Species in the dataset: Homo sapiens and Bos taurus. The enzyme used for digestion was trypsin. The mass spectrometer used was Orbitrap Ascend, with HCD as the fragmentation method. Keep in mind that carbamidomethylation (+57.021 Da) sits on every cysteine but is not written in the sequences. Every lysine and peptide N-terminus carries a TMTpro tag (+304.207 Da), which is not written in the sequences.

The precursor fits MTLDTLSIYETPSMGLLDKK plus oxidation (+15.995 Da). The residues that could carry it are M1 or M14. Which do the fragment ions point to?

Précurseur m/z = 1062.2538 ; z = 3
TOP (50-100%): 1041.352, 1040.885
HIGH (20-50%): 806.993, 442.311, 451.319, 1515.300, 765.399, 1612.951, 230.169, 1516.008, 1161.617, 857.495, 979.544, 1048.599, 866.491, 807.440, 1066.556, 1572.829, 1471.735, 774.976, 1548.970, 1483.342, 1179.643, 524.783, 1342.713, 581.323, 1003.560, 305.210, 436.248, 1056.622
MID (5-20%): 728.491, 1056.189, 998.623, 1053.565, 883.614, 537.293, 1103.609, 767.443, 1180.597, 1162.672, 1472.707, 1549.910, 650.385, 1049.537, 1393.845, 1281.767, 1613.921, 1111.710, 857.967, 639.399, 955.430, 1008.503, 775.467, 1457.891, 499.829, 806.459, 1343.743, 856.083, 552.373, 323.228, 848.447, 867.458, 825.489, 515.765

The ions b4 at 765.399, y9(2+) at 806.993 and y9 at 1612.951 fit M14 and not M1. MTLDTLSIYETPSM[Oxidation]GLLDKK, with M14 as the site.

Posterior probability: 99%
Fragment annotation: 451.319 y1 +K, 883.614 y2 +K, 442.311 y2(2+), 998.623 y3 +D, 499.829 y3(2+), 1111.710 y4 +L, 1612.951 y9, 806.993 y9(2+), 857.495 y10(2+) +T, 1003.560 y12(2+) +YE, 1103.609 y14(2+) +SI, 436.248 b1 +M, 537.293 b2 +T, 650.385 b3 +L, 765.399 b4 +D, 979.544 b6 +TL, 1066.556 b7 +S, 1179.643 b8 +I, 1342.713 b9 +Y, 1471.735 b10 +E, 1572.829 b11 +T, 774.976 y9-64(2+), 848.447 b5-18, 305.210 cleaved tag